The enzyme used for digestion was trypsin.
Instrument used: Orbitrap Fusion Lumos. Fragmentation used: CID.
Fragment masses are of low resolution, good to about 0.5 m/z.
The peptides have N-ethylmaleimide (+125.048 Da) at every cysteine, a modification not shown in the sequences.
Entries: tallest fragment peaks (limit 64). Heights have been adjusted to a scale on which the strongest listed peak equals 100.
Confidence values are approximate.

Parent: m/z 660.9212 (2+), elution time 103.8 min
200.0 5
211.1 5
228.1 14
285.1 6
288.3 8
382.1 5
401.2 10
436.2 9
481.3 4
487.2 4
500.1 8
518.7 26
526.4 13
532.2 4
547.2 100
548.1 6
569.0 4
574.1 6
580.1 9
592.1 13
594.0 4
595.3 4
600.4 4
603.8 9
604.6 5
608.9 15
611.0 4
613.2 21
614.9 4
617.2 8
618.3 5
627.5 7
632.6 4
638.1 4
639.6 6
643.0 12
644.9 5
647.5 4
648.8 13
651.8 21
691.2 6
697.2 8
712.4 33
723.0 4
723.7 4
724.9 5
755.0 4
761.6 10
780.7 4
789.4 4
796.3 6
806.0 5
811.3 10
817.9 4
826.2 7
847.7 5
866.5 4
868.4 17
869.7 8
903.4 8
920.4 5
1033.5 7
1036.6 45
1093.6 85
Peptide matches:
1. NIGPAGVVIVIIR - secure, 99%
PTMs: none
Mass error: -0.8 ppm
Measured neutral mass: 1319.828 Da
Order not fixed by the main ion series: I12-R13
Annotation: 200.0 (a2), 211.1 (b2-17), 228.1 (b2), 285.1 (b3), 288.3 (y2), 382.1 (b4), 401.2 (y3), 436.2 (b5-17), 500.1 (y4), 518.7 (y10^2), 547.2 (y11^2), 592.1 (b7-17), 603.8 (y12^2), 613.2 (y5), 651.8 (prec-18^2), 691.2 (b8-17), 712.4 (y6), 811.3 (y7), 868.4 (y8), 903.4 (b10-17), 920.4 (b10), 1033.5 (b11), 1036.6 (y10), 1093.6 (y11)